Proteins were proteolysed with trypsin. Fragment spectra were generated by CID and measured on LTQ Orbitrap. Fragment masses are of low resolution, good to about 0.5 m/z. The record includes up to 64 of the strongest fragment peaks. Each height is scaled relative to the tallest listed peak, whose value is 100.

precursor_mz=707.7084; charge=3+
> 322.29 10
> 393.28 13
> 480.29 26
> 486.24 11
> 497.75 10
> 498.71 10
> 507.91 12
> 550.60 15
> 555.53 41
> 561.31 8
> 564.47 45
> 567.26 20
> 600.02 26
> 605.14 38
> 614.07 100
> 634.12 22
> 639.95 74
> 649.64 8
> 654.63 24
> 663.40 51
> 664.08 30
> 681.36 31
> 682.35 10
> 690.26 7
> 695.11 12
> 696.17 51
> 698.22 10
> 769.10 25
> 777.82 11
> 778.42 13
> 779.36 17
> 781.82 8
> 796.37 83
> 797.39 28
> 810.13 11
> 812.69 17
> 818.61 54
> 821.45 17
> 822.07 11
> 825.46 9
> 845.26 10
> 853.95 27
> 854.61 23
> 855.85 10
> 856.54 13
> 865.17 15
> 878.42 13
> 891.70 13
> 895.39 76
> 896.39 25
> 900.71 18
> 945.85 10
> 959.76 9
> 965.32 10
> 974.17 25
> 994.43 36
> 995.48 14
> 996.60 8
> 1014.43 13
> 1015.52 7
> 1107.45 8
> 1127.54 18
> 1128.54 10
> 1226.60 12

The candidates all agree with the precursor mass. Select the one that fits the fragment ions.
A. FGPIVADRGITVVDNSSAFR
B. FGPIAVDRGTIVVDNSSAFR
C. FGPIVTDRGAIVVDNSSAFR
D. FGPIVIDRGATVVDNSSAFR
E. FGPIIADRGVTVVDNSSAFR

FGPIAVDRGTIVVDNSSAFR, choice B. How many b and y ions does each candidate match? 23 for A, 28 for B, 24 for C, 21 for D and 21 for E.

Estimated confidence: 99%
Peak identities:
mz,ion
322.29,y2
393.28,y3
480.29,y4
567.26,y5
681.36,y6
796.37,y7
895.39,y8
994.43,y9
497.75,y9++
1107.45,y10
605.14,y11++
818.61,y15++
853.95,y16++
639.95,y18+++
486.24,b5
1014.43,b10
507.91,b10++
1127.54,b11
564.47,b11++
1226.60,b12
614.07,b12++
663.40,b13++
777.82,b15++
821.45,b16++
865.17,b17++
900.71,b18++
974.17,b19++
779.36,y7-NH3
878.42,y8-NH3
555.53,b11-H2O++
769.10,y14++ or b15-H2O++
797.39,y7 M+1
896.39,y8 M+1
995.48,y9 M+1
1015.52,b10 M+1
1128.54,b11 M+1